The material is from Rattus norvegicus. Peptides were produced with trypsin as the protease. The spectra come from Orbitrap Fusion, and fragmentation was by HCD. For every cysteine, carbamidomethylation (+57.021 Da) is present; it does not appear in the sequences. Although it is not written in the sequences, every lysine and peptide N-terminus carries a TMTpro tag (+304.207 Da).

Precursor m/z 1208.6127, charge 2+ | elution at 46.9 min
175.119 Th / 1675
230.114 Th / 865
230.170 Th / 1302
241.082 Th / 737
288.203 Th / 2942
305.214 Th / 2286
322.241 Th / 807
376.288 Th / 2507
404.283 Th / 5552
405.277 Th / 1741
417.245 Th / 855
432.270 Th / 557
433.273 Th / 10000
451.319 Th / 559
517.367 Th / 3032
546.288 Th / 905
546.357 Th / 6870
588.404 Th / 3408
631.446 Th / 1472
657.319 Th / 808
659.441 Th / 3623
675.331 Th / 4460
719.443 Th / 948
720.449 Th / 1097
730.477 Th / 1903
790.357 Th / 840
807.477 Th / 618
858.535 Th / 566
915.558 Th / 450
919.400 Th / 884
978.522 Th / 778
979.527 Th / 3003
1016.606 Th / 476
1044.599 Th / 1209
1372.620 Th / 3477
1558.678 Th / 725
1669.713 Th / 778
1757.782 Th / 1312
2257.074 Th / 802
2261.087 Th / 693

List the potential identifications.
QLIAQGEPVQEEDEEELR (0.99)

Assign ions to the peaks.
b1 433.273, b2 546.357, y5 675.331, b3 659.441, y11 1372.620, y2 288.203, cleaved tag 305.214, b4 730.477, a1 405.277, y1 175.119, a3 631.446, y15 1757.782, b7 1044.599, y4 546.288, y7 919.400, y3 417.245, y6 790.357, y5-H2O 657.319, y14-NH3 1669.713, y13 1558.678, b5 858.535, a7 1016.606, b6 915.558